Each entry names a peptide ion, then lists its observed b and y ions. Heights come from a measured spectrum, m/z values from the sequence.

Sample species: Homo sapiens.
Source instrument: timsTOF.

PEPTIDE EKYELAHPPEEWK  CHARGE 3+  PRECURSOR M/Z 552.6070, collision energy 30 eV
peak_mz:333.192 | y:58 | label:y_2
peak_mz:344.669 | y:30 | label:y_5++
peak_mz:393.195 | y:58 | label:y_6++
peak_mz:461.725 | y:45 | label:y_7++
peak_mz:462.235 | y:79 | label:y_3
peak_mz:553.785 | y:54 | label:y_9++
peak_mz:591.277 | y:93 | label:y_4
peak_mz:597.793 | y:46 | label:b_10++
peak_mz:618.306 | y:100 | label:y_10++
peak_mz:663.335 | y:33 | label:b_5
peak_mz:688.330 | y:27 | label:y_5
peak_mz:699.838 | y:67 | label:y_11++
peak_mz:734.372 | y:26 | label:b_6
peak_mz:763.886 | y:48 | label:y_12++
peak_mz:785.383 | y:71 | label:y_6
peak_mz:871.431 | y:33 | label:b_7
peak_mz:922.442 | y:50 | label:y_7
peak_mz:1065.536 | y:35 | label:b_9
peak_mz:1106.563 | y:18 | label:y_9

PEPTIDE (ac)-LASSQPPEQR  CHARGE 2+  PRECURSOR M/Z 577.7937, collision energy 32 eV
peak_mz:303.178 | y:81 | label:y_2
peak_mz:432.220 | y:58 | label:y_3
peak_mz:529.262 | y:100 | label:b_5
peak_mz:529.273 | y:24 | label:y_4
peak_mz:723.367 | y:64 | label:b_7
peak_mz:852.410 | y:31 | label:b_8

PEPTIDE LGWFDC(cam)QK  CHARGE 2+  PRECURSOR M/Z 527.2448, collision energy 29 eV
peak_mz:275.171 | y:12 | label:y_2
peak_mz:357.192 | y:13 | label:b_3
peak_mz:435.202 | y:9 | label:y_3
peak_mz:504.261 | y:17 | label:b_4
peak_mz:550.229 | y:100 | label:y_4
peak_mz:697.297 | y:55 | label:y_5
peak_mz:883.377 | y:21 | label:y_6
peak_mz:907.377 | y:7 | label:b_7
peak_mz:940.398 | y:29 | label:y_7

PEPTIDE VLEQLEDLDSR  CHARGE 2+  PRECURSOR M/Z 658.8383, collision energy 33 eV
peak_mz:213.160 | y:81 | label:b_2
peak_mz:262.151 | y:84 | label:y_2
peak_mz:342.202 | y:38 | label:b_3
peak_mz:377.178 | y:73 | label:y_3
peak_mz:470.261 | y:100 | label:b_4
peak_mz:490.262 | y:60 | label:y_4
peak_mz:583.345 | y:19 | label:b_5
peak_mz:605.289 | y:56 | label:y_5
peak_mz:734.332 | y:62 | label:y_6
peak_mz:827.415 | y:42 | label:b_7
peak_mz:847.416 | y:35 | label:y_7
peak_mz:975.474 | y:23 | label:y_8
peak_mz:1104.517 | y:35 | label:y_9
peak_mz:1217.601 | y:31 | label:y_10

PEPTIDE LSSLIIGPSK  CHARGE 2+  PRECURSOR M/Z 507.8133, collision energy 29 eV
peak_mz:234.145 | y:17 | label:y_2
peak_mz:331.198 | y:37 | label:y_3
peak_mz:388.219 | y:32 | label:y_4
peak_mz:401.239 | y:13 | label:b_4
peak_mz:501.303 | y:13 | label:y_5
peak_mz:514.324 | y:14 | label:b_5
peak_mz:614.387 | y:100 | label:y_6
peak_mz:727.471 | y:15 | label:y_7
peak_mz:814.503 | y:31 | label:y_8
peak_mz:901.535 | y:37 | label:y_9

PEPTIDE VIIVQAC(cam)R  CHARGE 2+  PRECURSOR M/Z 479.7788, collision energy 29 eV
peak_mz:213.160 | y:12 | label:b_2
peak_mz:326.244 | y:35 | label:b_3
peak_mz:335.150 | y:10 | label:y_2
peak_mz:406.187 | y:28 | label:y_3
peak_mz:534.245 | y:45 | label:y_4
peak_mz:633.314 | y:56 | label:y_5
peak_mz:746.398 | y:100 | label:y_6
peak_mz:784.439 | y:6 | label:b_7
peak_mz:859.482 | y:10 | label:y_7

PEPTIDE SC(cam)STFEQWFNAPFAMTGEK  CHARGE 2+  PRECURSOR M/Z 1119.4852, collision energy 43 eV
peak_mz:434.225 | y:23 | label:y_4
peak_mz:565.265 | y:100 | label:y_5
peak_mz:583.218 | y:19 | label:b_5
peak_mz:636.302 | y:44 | label:y_6
peak_mz:712.261 | y:28 | label:b_6
peak_mz:783.371 | y:19 | label:y_7
peak_mz:840.319 | y:31 | label:b_7
peak_mz:880.423 | y:47 | label:y_8
peak_mz:951.460 | y:19 | label:y_9
peak_mz:1026.399 | y:42 | label:b_8
peak_mz:1065.503 | y:40 | label:y_10
peak_mz:1173.467 | y:26 | label:b_9
peak_mz:1212.572 | y:27 | label:y_11
peak_mz:1287.510 | y:51 | label:b_10
peak_mz:1358.547 | y:11 | label:b_11
peak_mz:1398.651 | y:17 | label:y_12
peak_mz:1526.710 | y:11 | label:y_13
peak_mz:1673.705 | y:32 | label:b_14

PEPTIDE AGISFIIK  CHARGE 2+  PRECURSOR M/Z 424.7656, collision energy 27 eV
peak_mz:260.197 | y:40 | label:y_2
peak_mz:373.281 | y:43 | label:y_3
peak_mz:476.250 | y:25 | label:b_5
peak_mz:520.349 | y:28 | label:y_4
peak_mz:607.381 | y:100 | label:y_5
peak_mz:702.419 | y:16 | label:b_7
peak_mz:720.465 | y:29 | label:y_6
peak_mz:777.487 | y:25 | label:y_7